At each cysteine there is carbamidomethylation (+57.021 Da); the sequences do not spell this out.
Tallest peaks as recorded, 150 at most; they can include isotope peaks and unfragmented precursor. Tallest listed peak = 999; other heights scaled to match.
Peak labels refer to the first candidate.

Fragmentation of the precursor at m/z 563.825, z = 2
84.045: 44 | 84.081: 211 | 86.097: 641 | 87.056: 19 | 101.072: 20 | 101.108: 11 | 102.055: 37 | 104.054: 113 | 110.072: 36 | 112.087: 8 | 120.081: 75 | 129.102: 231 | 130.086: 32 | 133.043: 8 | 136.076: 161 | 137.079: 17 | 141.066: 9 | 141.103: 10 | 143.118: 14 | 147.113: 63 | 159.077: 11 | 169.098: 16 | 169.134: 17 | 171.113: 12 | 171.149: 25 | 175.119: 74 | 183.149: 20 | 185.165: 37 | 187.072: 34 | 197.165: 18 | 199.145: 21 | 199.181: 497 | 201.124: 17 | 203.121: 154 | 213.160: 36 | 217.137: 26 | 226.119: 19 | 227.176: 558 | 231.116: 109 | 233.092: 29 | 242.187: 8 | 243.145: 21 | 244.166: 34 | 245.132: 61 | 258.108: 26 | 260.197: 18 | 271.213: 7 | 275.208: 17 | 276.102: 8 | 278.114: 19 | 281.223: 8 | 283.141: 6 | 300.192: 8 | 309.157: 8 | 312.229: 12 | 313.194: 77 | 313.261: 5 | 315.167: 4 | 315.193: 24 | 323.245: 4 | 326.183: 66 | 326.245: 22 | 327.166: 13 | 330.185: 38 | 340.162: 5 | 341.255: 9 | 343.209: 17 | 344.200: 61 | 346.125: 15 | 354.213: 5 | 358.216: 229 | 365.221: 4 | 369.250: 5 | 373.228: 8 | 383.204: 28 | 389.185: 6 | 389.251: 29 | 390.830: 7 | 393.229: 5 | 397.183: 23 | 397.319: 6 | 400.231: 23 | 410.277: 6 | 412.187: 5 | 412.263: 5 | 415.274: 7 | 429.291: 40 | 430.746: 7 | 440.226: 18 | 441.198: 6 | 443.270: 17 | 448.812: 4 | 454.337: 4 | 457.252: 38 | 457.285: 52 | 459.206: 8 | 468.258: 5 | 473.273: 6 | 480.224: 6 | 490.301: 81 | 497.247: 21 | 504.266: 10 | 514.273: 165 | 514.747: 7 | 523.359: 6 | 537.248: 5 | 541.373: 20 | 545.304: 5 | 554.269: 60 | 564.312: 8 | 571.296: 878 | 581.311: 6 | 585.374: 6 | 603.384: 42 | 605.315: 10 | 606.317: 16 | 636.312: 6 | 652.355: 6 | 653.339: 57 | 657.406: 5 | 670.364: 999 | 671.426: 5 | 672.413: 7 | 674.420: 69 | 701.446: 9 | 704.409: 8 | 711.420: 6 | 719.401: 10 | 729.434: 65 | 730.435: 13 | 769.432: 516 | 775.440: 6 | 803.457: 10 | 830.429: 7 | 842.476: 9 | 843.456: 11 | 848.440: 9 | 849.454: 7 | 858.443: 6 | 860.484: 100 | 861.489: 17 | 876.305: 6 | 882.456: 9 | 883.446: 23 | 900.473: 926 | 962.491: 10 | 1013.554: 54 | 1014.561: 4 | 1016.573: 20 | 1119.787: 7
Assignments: 175.119 -> y1 | 343.209 -> y3 | 400.231 -> y4 | 457.252 -> y5 | 514.273 -> y6 | 571.296 -> y7 | 670.364 -> y8 | 769.432 -> y9 | 900.473 -> y10 | 1013.554 -> y11 | 227.176 -> b2 | 358.216 -> b3 | 457.285 -> b4 | 326.183 -> y3-NH3 | 383.204 -> y4-NH3 | 440.226 -> y5-NH3 | 497.247 -> y6-NH3 | 554.269 -> y7-NH3 | 653.339 -> y8-NH3 | 883.446 -> y10-NH3 | 199.181 -> a2 | 429.291 -> a4 | 141.103 -> int PA-CO | 169.098 -> int PA | 171.149 -> int VV-CO | 199.145 -> int VV | 203.121 -> int MV-CO | 217.137 -> int IM-CO | 226.119 -> int GPA | 231.116 -> int MV | 245.132 -> int IM | 283.141 -> int GGPA | 330.185 -> int MVV | 344.200 -> int IMV | 443.270 -> int IMVV | 86.097 -> imm(L/I) | 104.054 -> imm(M) | 112.087 -> imm(R-NH3)
Ranking:
- IIMVVGGGGPAR (99%)
Calculated mass: 1125.6328 Da
Intensity explained: 73%
Backbone bonds with an ion: 10 of 11
Protein: Uridylate kinase (FUT82_03945, A0A0B7GRS4)
Position in protein: 41-52
Observed mass: 1125.635 Da
Likely also present: KIVLSMGVGEALTNKK (3+), giving 147.113 -> y1 | 242.187 -> b2 | 275.208 -> y2 | 341.255 -> b3 | 389.251 -> y3 | 454.337 -> b4 | 490.301 -> y4 | 541.373 -> b5 | 603.384 -> y5 | 672.413 -> b6 | 674.420 -> y6 | 729.434 -> b7 | 860.484 -> y8 | 1014.561 -> b10 | 1016.573 -> y10

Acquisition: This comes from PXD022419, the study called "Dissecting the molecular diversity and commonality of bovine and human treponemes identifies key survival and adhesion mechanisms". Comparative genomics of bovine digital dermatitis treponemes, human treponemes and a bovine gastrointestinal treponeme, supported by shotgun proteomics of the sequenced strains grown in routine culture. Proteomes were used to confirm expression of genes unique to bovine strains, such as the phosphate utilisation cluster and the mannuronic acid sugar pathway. Digestion of the proteins employed trypsin. The measurements were made on Q Exactive.